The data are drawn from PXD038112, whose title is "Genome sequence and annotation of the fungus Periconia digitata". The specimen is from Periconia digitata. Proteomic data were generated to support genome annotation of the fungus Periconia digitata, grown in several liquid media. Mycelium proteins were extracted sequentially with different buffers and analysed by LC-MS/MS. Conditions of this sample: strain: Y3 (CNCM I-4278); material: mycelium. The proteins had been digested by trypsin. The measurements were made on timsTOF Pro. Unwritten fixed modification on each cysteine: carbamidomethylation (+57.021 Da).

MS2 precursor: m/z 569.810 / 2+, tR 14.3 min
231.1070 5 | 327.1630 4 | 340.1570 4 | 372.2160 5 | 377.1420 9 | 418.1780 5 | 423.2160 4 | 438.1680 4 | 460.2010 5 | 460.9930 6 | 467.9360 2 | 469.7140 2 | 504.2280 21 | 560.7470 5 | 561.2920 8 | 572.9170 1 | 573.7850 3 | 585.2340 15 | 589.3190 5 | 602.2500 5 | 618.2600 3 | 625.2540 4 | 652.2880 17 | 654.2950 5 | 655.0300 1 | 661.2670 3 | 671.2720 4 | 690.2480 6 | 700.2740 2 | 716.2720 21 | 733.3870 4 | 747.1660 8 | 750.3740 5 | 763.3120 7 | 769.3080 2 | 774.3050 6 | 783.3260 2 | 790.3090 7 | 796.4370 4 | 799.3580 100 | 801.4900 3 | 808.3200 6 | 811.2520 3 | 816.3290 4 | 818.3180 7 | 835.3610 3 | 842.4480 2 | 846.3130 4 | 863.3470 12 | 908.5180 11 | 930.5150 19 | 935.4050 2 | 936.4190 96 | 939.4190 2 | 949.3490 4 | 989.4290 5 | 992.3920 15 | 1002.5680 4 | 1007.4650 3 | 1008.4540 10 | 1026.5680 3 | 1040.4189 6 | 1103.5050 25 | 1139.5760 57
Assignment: HAELVAETIR (fairly high, 90%)
Mods: none; Calculated mass: 1137.6142 Da; Share of listed intensity explained: 6%; Bond coverage: 4 of 9; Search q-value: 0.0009; From protein: Cullin family profile domain-containing protein (PDIGIT_LOCUS14418, A0A9W4XR54); Measured neutral mass: 1137.605 Da; Residues the ladder does not order: H1-A2, L4-V5, A6-E7, T8-R10
Fragment matches: 589.3190 y5 | 801.4900 y7 | 930.5150 y8 | 750.3740 b7 | 561.2920 parent-NH3(2+)
Likely co-fragmented peptide: MAHFNDFEK [z=2] - 799.3580 y6 | 863.3470 b7 | 936.4190 y7 | 992.3920 b8 | 1007.4650 y8